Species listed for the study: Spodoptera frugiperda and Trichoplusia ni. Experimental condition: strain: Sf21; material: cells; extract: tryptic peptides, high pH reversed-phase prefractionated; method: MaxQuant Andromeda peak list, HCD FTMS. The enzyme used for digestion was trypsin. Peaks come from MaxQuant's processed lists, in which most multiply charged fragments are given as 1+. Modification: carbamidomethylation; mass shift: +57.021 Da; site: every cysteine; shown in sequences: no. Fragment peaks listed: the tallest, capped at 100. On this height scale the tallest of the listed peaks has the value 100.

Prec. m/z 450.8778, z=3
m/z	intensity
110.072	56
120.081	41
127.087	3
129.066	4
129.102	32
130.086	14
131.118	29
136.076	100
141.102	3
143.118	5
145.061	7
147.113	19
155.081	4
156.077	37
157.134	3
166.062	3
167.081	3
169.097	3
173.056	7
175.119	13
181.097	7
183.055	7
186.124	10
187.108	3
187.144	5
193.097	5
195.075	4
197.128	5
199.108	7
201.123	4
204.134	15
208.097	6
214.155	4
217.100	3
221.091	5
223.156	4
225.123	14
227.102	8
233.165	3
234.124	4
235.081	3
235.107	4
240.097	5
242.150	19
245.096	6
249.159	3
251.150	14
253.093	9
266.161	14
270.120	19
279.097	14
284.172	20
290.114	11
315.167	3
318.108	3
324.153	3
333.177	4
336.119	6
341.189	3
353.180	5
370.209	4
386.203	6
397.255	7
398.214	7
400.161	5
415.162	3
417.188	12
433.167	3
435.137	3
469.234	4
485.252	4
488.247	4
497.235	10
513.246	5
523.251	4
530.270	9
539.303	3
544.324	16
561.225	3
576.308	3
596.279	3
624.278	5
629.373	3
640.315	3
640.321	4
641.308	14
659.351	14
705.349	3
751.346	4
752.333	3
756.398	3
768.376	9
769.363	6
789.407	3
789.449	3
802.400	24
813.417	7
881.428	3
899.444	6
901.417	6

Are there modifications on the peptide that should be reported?
Yes, the peptide carries oxidation on M1.

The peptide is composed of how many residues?
The peptide has 11 residues.

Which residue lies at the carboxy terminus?
Lysine, written K.

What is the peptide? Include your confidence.
M[+15.9949]PSTQMDFLHK
How sure: 0.98
Alternative assignments: none in contention

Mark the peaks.
110.072 [imm. H], 120.081 [imm. F], 129.102 [y1-H2O], 130.086 [y1-NH3], 147.113 [y1], 181.097 [b2-CH4SO], 217.100 [a2], 245.096 [b2], 266.161 [y2-H2O], 284.172 [y2], 397.255 [y3], 415.162 [b4-H2O], 497.235 [b5-CH4SO], 513.246 [int(DFLH)], 544.324 [y4], 659.351 [y5], 901.417 [y7-NH3]

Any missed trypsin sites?
It has none.

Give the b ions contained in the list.
b2.

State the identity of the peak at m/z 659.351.
Peak m/z 659.351 -> y5: the last 5 residues (DFLHK), charge 1+.

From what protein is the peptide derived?
unspecific monooxygenase (LOC118273800, A0A9R0ENH1, Spodoptera frugiperda), residues 240 to 250 (shared; other genes: 2).